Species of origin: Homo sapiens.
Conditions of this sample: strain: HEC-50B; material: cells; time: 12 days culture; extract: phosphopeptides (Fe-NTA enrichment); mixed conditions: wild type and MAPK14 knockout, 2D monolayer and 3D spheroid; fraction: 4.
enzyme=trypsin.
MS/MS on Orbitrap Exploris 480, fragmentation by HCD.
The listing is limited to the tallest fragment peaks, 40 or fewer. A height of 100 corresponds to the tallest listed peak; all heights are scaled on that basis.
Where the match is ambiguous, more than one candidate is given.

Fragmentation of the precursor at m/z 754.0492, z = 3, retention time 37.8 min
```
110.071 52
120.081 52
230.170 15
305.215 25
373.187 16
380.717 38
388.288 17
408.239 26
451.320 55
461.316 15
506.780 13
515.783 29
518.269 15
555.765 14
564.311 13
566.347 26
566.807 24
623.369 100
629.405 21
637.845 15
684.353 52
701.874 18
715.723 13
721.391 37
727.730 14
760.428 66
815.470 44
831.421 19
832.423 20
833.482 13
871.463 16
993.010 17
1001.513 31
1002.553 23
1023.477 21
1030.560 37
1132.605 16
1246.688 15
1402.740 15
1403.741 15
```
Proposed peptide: [+304.2071]-RVS[+79.9663]ADSQPFQHGDK[+304.2071], probability 0.95; [+304.2071]-RVSADS[+79.9663]QPFQHGDK[+304.2071], probability 0.05
Same sequence; the site is what is uncertain.
Calculated monoisotopic mass: 2259.1294 Da; Matched intensity: 72%; Bonds covered: 6 of 13; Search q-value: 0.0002; Protein: E3 ubiquitin-protein ligase MIB2 (MIB2, Q96AX9); Location: 249-262; Species: Homo sapiens; Measured neutral mass: 2259.126 Da; Residues the ladder does not order: V2-Q7, P8-Q10
Fragment annotation for the leading candidate:
```
110.071 52 imm. H
120.081 52 imm. F
230.170 15 unassigned
305.215 25 cleaved tag
373.187 16 internal-QPF
380.717 38 y4++
388.288 17 unassigned
408.239 26 b5-H3PO4++
451.320 55 y1+
461.316 15 b1+
506.780 13 unassigned
515.783 29 b7-H3PO4++
518.269 15 unassigned
555.765 14 b7-H2O++
564.311 13 b8-H3PO4++
566.347 26 y2+
566.807 24 y7++
623.369 100 y3+
629.405 21 b3-H3PO4+
637.845 15 b9-H3PO4++
684.353 52 unassigned
701.874 18 b10-H3PO4++
715.723 13 unassigned
721.391 37 parent-H3PO4+++
727.730 14 unassigned
760.428 66 y4+
815.470 44 b5-H3PO4+
831.421 19 unassigned
832.423 20 unassigned
833.482 13 unassigned
871.463 16 y5-NH3+
993.010 17 unassigned
1001.513 31 unassigned
1002.553 23 unassigned
1023.477 21 unassigned
1030.560 37 b7-H3PO4+
1132.605 16 y7+
1246.688 15 unassigned
1402.740 15 b10-H3PO4+
1403.741 15 b10-H3PO4+ iso1
```